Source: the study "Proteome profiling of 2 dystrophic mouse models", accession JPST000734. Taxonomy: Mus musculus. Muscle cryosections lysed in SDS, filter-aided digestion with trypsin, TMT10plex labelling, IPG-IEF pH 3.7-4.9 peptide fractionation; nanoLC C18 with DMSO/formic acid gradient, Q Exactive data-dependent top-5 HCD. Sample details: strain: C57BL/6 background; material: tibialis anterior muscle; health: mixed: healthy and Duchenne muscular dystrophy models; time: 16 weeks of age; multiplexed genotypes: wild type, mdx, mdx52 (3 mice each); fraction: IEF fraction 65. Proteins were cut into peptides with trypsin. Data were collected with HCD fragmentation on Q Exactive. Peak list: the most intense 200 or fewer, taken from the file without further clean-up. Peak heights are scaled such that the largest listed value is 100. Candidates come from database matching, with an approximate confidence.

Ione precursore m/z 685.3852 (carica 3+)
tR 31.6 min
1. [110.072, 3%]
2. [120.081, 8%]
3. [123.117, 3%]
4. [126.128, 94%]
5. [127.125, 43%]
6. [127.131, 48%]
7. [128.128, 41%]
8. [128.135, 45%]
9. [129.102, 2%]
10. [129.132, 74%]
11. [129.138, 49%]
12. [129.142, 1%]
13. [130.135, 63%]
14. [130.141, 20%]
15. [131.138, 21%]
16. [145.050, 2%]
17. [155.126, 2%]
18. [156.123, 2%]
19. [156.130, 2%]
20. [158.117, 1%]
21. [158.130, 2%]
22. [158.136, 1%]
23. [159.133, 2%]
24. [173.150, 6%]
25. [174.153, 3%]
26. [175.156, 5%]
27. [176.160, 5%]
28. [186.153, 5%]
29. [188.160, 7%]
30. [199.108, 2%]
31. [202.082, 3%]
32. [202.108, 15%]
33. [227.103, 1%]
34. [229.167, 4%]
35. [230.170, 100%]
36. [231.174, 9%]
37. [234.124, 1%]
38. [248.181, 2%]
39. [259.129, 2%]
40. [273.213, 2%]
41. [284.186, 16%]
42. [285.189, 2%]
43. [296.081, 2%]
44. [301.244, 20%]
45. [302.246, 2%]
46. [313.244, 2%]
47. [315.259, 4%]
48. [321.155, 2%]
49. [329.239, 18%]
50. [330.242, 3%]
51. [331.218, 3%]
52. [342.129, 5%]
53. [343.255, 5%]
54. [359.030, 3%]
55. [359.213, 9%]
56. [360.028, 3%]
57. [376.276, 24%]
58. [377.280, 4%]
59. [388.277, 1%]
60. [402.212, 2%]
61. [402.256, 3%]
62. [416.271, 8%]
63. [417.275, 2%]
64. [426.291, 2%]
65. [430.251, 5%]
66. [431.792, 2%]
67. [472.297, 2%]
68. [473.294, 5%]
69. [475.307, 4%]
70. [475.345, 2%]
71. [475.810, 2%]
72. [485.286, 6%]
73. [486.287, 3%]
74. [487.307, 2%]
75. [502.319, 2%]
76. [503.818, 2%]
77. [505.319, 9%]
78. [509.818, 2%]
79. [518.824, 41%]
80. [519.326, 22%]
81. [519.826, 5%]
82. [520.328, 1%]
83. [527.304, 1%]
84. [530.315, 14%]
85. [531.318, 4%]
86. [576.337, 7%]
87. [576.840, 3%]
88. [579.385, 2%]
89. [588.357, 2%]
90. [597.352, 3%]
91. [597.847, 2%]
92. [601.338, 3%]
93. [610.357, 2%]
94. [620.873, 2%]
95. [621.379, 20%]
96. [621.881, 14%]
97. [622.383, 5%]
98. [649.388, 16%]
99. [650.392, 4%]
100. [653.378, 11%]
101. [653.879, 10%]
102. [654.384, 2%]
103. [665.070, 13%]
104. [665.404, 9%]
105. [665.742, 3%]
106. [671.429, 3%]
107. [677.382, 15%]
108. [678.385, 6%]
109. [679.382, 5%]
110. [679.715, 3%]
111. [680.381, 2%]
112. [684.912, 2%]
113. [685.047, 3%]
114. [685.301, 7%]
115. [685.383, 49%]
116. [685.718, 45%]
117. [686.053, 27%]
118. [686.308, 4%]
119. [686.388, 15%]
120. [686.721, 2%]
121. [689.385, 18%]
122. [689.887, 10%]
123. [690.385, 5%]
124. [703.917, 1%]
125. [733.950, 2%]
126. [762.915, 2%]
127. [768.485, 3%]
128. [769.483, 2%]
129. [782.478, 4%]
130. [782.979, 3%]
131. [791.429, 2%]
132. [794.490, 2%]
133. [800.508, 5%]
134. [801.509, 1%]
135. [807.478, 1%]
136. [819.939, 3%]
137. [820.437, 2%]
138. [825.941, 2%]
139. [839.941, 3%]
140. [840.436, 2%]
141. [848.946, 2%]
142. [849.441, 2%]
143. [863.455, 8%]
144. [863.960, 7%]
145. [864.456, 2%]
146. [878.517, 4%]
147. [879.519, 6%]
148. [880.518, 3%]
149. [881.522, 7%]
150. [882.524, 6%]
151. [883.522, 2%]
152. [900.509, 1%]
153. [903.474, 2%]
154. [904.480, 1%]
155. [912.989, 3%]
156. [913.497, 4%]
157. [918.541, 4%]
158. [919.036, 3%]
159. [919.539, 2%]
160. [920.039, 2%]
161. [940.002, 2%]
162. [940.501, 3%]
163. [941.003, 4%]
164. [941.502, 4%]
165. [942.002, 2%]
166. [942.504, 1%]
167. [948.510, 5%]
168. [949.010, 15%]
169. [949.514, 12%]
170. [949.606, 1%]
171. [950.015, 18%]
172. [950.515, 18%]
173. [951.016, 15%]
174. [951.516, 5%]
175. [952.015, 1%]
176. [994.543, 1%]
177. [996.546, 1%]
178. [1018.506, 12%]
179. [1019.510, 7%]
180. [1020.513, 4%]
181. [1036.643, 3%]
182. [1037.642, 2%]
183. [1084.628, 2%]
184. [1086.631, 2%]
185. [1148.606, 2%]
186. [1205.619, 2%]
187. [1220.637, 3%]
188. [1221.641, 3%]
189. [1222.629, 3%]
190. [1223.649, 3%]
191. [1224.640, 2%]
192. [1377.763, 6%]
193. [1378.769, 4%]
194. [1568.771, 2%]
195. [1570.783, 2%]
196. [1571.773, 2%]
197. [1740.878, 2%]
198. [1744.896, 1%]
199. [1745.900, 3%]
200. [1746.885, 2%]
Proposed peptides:
1) [+229.1629]-VSGGFPEDSSK[+229.1629]EK[+229.1629], 0.99
Modified residues: a TMT 6/10/11-plex tag on the N-terminus, a TMT 6/10/11-plex tag on K11 and a TMT 6/10/11-plex tag on K13; Theoretical neutral mass: 2053.1300 Da; Cleavages seen: 11 of 12; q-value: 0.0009; Neutral mass: 2053.134 Da; Order taken from the database: P6-E7
Peak annotations:
376.276: y1
505.319: y2
431.792: y3²⁺
949.606: y4
475.307: y4²⁺
1036.643: y5
518.824: y5²⁺
576.337: y6²⁺
1377.763: y8
689.385: y8²⁺
762.915: y9²⁺
791.429: y10²⁺
819.939: y11²⁺
863.455: y12²⁺
329.239: b1
416.271: b2
473.294: b3
530.315: b4
677.382: b5
903.474: b7
1018.506: b8
839.941: b12²⁺
487.307: y2-H2O
509.818: y5-H2O²⁺
301.244: a1
388.277: a2
502.319: a4
649.388: a5
685.383: precursor³⁺
202.082: int(SGG)
342.129: int(PED)
120.081: F immonium
230.170: intact tag
126.128: tag reporter
127.125: tag reporter
127.131: tag reporter
128.128: tag reporter
128.135: tag reporter
129.132: tag reporter
129.138: tag reporter
129.142: tag reporter
130.135: tag reporter
130.141: tag reporter
131.138: tag reporter
231.174: intact tag iso1
302.246: a1 iso1
330.242: b1 iso1
377.280: y1 iso1
417.275: b2 iso1
475.810: y4²⁺ iso1
519.326: y5²⁺ iso1
519.826: y5²⁺ iso2
520.328: y5²⁺ iso3
531.318: b4 iso1
576.840: y6²⁺ iso1
650.392: a5 iso1
678.385: b5 iso1
679.382: b5 iso2
680.381: b5 iso3
685.718: precursor³⁺ iso1
686.053: precursor³⁺ iso2
686.388: precursor³⁺ iso3
689.887: y8²⁺ iso1
690.385: y8²⁺ iso2
820.437: y11²⁺ iso1
840.436: b12²⁺ iso1
863.960: y12²⁺ iso1
864.456: y12²⁺ iso2
904.480: b7 iso1
1019.510: b8 iso1
1020.513: b8 iso2
1037.642: y5 iso1
1378.769: y8 iso1